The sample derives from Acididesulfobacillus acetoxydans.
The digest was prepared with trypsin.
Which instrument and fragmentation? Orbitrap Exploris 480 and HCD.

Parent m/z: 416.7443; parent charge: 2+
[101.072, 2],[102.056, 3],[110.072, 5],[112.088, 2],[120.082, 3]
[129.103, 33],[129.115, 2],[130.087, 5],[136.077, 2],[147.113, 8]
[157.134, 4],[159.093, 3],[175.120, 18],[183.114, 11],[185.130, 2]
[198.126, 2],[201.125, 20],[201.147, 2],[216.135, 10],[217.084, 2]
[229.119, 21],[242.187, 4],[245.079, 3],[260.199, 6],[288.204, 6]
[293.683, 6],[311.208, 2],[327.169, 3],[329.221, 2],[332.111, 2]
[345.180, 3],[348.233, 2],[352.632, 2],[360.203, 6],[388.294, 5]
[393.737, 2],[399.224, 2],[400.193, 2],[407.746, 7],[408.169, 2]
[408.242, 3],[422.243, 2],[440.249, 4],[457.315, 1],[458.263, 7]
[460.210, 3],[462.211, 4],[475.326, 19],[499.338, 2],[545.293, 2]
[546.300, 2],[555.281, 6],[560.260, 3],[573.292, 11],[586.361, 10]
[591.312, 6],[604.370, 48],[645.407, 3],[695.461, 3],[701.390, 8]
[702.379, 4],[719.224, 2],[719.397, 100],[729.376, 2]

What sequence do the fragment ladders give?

The precursor's neutral mass is 831.474 Da, given m/z 416.7443 and charge 2+.

y-ion series, C-terminus onward, starting at 19.018 (water plus a proton):
y1 147.113: +128.095 = K
y2 260.199: +113.086 = L/I
y3 388.294: +128.095 = K
y4 475.326: +87.032 = S
y5 604.370: +129.044 = E
y6 719.397: +115.027 = D
Remaining mass between the last y ion and MH+: 113.08 = L/I

b series | from N-terminus | start H+ (1.007):
b2 229.119: +228.112 = a gap consistent with D + L/I, or E + V, or M + P
b 573.292: +344.173 = a gap that this step does not resolve
Mass difference, last b ion to MH+ minus H2O: 241.18 = a gap consistent with K + L/I

The peptide LDESKLK is the match, with a theoretical mass of 831.470 Da. The mass differences alone cannot distinguish L from I.

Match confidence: 99%
Peak assignments:
m/z 102.056: imm(E)
m/z 129.103: y1-18
m/z 130.087: y1-17
m/z 147.113: y1
m/z 198.126: internal SK-18
m/z 201.125: a2
m/z 216.135: internal SK
m/z 217.084: internal ES
m/z 229.119: b2
m/z 242.187: y2-18
m/z 245.079: internal DE
m/z 260.199: y2
m/z 293.683: y5-18(2+)
m/z 311.208: internal SKL-18
m/z 327.169: internal ESK-18
m/z 329.221: internal SKL
m/z 332.111: internal DES
m/z 345.180: internal ESK
m/z 360.203: y6(2+)
m/z 388.294: y3
m/z 457.315: y4-18
m/z 458.263: internal ESKL
m/z 460.210: internal DESK
m/z 475.326: y4
m/z 545.293: a5
m/z 555.281: b5-18
m/z 573.292: b5
m/z 586.361: y5-18
m/z 604.370: y5
m/z 701.390: y6-18
m/z 719.397: y6